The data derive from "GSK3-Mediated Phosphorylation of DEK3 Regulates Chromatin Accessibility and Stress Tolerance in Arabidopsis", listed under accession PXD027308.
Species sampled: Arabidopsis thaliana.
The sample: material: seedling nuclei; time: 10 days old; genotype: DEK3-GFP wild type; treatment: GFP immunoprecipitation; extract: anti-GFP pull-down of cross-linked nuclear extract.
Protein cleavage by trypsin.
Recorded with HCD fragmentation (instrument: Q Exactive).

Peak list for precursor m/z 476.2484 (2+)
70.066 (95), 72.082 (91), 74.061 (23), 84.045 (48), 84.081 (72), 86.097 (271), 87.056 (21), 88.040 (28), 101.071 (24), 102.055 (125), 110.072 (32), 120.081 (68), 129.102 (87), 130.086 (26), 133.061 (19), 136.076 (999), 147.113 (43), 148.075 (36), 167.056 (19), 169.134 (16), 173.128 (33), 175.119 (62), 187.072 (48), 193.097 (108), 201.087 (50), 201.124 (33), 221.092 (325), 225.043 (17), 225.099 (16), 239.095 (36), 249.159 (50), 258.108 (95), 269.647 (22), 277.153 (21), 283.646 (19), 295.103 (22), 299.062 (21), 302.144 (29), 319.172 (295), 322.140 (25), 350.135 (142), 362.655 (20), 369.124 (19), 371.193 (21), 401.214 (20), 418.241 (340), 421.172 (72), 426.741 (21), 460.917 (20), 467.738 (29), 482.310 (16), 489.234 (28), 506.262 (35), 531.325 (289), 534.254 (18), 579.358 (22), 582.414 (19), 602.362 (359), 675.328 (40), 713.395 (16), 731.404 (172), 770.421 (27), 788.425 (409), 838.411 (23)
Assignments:
  175.12 y1
  319.17 y3
  418.24 y4
  531.33 y5
  602.36 y6
  731.40 y7
  788.43 y8
  221.09 b2
  350.14 b3
  421.17 b4
  534.25 b5
  302.14 y3-NH3
  401.21 y4-NH3
  713.40 y7-H2O
  770.42 y8-H2O
  193.10 a2
  322.14 a3
  506.26 a5
  467.74 prec-NH3^2
  187.07 internal GE
  201.09 internal EA
  258.11 internal GEA
  371.19 internal GEAL
  72.08 V immonium
  84.05 E-H2O immonium
  86.10 L/I immonium
  102.06 E immonium
  136.08 Y immonium
Ranking:
  YGEALVGSR - high
Calculated mass: 950.4821 Da
Cleavages seen: 7 of 8